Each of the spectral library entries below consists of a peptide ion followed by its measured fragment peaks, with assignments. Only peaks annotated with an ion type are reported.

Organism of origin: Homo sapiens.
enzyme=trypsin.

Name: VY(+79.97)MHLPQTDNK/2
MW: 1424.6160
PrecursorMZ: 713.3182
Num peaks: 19
343.1034 22 b2
343.1592 12 y6-17^2
442.1971 10 int. PQTD
474.1497 18 b3
477.2323 9 y4
542.2706 12 y9^2
588.2679 6 y5-17
611.2032 15 b4
640.2605 10 b10^2
655.2772 8 y10-17^2
696.2914 34 a5
702.3408 100 y6
704.3215 11 precursor-18^2
704.8064 11 precursor-17^2
724.2933 56 b5
815.4289 8 y7
949.4033 11 b7
1083.5132 8 y9
1165.4753 6 b9
Chance of being right: 99%